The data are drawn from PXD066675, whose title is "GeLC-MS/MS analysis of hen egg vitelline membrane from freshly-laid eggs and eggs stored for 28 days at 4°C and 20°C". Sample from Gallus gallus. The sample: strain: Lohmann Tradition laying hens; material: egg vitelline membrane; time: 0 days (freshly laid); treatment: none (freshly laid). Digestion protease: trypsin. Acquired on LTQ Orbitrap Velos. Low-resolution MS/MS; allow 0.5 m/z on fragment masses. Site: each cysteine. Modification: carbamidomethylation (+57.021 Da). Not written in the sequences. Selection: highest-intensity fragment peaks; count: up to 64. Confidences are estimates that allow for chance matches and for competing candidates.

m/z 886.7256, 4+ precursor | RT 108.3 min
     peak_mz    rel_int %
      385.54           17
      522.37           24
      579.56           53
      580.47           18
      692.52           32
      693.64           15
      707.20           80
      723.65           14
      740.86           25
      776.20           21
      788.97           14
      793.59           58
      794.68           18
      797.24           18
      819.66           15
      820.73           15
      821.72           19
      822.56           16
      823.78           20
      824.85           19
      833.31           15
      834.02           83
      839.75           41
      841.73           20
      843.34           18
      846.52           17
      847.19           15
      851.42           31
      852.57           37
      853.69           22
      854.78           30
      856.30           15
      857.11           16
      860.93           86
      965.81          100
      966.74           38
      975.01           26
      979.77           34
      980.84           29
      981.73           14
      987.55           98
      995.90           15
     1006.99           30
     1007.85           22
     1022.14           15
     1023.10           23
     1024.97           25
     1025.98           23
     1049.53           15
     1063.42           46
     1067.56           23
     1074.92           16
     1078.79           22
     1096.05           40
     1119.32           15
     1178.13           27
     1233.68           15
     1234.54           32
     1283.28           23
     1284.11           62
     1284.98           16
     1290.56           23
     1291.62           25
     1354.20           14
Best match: FIVLLHEIPTQQLNVCHM(+15.99)YLVWTLGHPIR
Probability: 99%
Precursor mass error: +1.4 ppm
Bond coverage: 15 of 28
Measured neutral mass: 3542.873 Da
Explained peaks:
y3+ 385.54
y4+ 522.37
y5+ 579.56
y6+ 692.52
y7+ 793.59
y8+ 979.77
y9+ 1078.79
y16++ 1006.99
y17++ 1063.42
y21++ 1290.56
y21+++ 860.93
y25+++ 1024.97
b6+ 723.65
b7+ 852.57
b8+ 965.81
b17++ 1022.14
b18++ 1096.05
b20++ 1233.68
b21++ 1283.28
y5+ isotope 580.47
y6+ isotope 693.64
y7+ isotope 794.68
b7+ isotope 853.69
b8+ isotope 966.74